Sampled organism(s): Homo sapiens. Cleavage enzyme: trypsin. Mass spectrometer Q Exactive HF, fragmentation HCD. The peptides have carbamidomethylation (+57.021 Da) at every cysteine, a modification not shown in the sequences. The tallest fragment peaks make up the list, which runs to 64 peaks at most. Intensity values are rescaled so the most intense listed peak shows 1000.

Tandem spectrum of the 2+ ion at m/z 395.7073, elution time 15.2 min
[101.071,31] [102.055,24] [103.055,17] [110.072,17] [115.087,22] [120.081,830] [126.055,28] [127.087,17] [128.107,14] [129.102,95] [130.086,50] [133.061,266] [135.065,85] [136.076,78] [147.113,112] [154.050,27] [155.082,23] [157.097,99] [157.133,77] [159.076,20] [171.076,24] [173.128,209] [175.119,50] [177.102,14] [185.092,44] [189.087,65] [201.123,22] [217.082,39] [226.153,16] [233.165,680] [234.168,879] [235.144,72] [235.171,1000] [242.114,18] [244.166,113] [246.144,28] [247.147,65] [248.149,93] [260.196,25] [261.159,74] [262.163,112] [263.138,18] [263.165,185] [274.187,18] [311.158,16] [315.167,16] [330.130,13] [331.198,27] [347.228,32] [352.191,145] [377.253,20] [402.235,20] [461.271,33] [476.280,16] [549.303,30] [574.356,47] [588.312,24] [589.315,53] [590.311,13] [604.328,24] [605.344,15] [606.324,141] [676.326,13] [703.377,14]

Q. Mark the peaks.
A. 147.113 = y1 +K, 244.166 = y2 +P, 331.198 = y3 +S, 402.235 = y4 +A, 549.303 = y5 +F, 606.324 = y6 +G, 703.377 = y7 +P, 352.191 = y7²⁺, 185.092 = b2 +SP, 242.114 = b3 +G, 129.102 = y1-H2O, 130.086 = y1-NH3, 226.153 = y2-H2O, 588.312 = y6-H2O, 157.097 = a2, 120.081 = imm(F)

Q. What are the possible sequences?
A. SPGFASPK 0.99